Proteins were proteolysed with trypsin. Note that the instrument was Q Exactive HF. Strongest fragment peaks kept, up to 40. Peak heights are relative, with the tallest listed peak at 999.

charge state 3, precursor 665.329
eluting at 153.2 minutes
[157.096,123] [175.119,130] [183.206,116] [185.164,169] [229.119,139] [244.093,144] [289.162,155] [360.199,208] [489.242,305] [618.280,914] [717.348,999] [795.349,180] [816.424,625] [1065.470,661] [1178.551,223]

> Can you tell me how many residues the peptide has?
19 amino acid residues.

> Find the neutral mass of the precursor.
With 1.00728 as the proton mass, (m/z − 1.00728) × 3 = 1992.965 Da.

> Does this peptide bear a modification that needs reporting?
No modifications to list.

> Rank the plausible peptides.
ENIWDHAAGAIVVEEAGGR
Conf.: 99%

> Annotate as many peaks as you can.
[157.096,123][?] [175.119,130][y_1+] [183.206,116][?] [185.164,169][?] [229.119,139][internal-VE] [244.093,144][b_2+] [289.162,155][y_3+] [360.199,208][y_4+] [489.242,305][y_5+] [618.280,914][y_6+] [717.348,999][y_7+] [795.349,180][b_6+] [816.424,625][y_8+] [1065.470,661][b_10+] [1178.551,223][b_11+]